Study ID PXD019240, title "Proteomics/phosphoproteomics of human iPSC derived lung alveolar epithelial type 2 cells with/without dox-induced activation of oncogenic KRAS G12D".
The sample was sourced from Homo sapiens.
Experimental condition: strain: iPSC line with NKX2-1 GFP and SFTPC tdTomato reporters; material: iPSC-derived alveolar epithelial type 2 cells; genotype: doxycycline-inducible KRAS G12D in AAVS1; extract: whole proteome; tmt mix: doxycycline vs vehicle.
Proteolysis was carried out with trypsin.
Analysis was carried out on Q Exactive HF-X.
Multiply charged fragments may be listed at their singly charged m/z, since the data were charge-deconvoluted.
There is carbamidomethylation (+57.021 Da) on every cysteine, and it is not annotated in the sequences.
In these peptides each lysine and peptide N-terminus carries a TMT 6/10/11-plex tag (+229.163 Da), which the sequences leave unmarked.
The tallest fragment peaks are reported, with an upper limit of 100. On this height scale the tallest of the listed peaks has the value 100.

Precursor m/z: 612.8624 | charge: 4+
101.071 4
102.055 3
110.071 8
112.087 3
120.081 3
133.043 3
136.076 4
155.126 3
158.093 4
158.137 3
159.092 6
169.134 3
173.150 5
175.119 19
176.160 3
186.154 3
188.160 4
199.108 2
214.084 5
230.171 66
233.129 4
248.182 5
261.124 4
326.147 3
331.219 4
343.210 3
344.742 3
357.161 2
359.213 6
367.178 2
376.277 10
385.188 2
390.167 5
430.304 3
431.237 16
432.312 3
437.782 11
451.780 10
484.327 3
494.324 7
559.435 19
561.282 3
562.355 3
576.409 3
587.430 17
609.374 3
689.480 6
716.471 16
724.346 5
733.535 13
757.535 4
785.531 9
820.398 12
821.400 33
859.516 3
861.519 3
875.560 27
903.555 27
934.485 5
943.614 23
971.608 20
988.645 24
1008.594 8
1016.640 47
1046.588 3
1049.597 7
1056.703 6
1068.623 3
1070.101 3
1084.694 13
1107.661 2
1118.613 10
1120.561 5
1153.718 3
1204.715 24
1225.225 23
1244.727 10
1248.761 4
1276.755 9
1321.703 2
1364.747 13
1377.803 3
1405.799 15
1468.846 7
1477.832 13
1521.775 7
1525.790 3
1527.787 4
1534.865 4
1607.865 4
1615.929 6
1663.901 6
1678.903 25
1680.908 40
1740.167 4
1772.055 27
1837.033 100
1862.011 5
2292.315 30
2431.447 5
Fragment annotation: 133.043 [immonium C(cam)], 159.092 [immonium W], 230.171 [whole tag], 376.277 [y1], 559.435 [a1], 587.430 [b1], 733.535 [y2], 757.535 [a3], 785.531 [b3], 943.614 [a4], 971.608 [b4], 1008.594 [y4], 1056.703 [a5], 1084.694 [b5], 1107.661 [y5], 1204.715 [y6], 1244.727 [b6], 1364.747 [y7], 1477.832 [y8], 1663.901 [y9], 1862.011 [y11]
Proposed sequence: KPTWICPVCDKK, near certain
Calculated monoisotopic mass: 2447.4204 Da
Error: +0.0 ppm
Share of listed intensity explained: 28%
Backbone bonds with an ion: 9 of 11
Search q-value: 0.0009
Taxon: Homo sapiens
Neutral mass: 2447.420 Da
Order not shown by the fragments: P2-T3, C9-D10